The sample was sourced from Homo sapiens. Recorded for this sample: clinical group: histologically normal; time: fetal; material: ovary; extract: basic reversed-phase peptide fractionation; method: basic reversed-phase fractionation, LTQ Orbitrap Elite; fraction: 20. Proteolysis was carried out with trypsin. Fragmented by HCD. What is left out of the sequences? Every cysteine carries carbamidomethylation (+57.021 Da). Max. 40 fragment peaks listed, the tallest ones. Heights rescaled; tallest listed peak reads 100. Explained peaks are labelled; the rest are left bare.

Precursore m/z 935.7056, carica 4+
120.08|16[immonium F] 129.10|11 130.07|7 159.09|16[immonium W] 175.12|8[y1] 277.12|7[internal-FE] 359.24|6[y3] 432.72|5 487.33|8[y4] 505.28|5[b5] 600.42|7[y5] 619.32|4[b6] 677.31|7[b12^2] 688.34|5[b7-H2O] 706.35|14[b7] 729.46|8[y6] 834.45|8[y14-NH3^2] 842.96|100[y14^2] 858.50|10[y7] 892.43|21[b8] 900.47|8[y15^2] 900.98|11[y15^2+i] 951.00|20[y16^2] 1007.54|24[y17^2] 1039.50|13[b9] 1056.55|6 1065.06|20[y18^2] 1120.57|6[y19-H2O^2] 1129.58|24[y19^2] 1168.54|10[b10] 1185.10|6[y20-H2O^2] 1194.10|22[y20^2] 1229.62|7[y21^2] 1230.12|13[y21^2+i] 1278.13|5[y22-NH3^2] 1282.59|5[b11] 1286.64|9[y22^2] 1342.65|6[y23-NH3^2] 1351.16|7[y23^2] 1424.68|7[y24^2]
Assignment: KASAFNSWFENAEEDLTDPVRCNSLEEIKALR (0.99)
PTMs: only the fixed ones; Molecular formula: C162H251N45O55S; Precursor error: -0.4 ppm; Cleavages seen: 20 of 31; From protein: Spectrin alpha chain, non-erythrocytic 1 (SPTAN1, Q13813); Protein's organism: Homo sapiens; Precursor neutral mass: 3738.793 Da